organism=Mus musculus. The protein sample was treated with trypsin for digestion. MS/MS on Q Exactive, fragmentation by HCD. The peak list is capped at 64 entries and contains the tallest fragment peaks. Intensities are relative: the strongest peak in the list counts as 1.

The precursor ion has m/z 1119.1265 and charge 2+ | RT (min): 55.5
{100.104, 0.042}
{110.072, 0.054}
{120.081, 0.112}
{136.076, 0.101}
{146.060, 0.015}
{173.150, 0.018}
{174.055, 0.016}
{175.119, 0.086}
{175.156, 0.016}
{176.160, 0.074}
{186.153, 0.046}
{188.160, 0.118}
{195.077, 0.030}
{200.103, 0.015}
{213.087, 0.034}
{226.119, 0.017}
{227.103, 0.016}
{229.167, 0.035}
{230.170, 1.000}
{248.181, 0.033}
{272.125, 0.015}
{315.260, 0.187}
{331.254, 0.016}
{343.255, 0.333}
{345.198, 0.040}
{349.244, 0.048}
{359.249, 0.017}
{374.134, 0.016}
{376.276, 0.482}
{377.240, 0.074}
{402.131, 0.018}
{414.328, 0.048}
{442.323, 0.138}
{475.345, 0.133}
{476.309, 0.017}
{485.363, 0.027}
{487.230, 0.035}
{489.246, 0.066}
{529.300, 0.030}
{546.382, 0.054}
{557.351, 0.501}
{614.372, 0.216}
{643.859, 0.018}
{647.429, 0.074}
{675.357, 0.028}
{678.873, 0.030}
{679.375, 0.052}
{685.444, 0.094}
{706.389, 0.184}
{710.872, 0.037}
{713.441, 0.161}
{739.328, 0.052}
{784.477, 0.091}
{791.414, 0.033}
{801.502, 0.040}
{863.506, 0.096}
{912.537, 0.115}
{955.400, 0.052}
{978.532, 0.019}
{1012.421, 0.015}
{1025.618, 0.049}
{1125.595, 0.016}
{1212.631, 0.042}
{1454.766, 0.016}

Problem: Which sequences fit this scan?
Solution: [TMT6plex]-LVDGVAQISFDSETAVK[TMT6plex]
Certainty: confident

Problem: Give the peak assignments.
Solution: 376.276 = y1 +K[TMT6plex] | 475.345 = y2 +V | 546.382 = y3 +A | 647.429 = y4 +T | 863.506 = y6 +SE | 978.532 = y7 +D | 1125.595 = y8 +F | 1212.631 = y9 +S | 343.255 = b1 +[TMT6plex]-L | 442.323 = b2 +V | 557.351 = b3 +D | 614.372 = b4 +G | 713.441 = b5 +V | 784.477 = b6 +A | 912.537 = b7 +Q | 1025.618 = b8 +I | 359.249 = y1-NH3 | 315.260 = a1 | 414.328 = a2 | 685.444 = a5 | 200.103 = int(AQ) | 272.125 = int(VDG) | 120.081 = imm. F | 230.170 = intact tag

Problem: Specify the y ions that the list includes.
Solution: y1, y2, y3, y4, y6, y7, y8 and y9.

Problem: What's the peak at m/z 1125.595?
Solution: It is y8 at m/z 1125.595: the last 8 residues (FDSETAVK), charge 1+.

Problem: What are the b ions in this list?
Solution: b1, b2, b3, b4, b5, b6, b7 and b8.

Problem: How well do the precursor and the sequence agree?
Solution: A theoretical m/z of 1119.1251 puts the error at +1.2 ppm.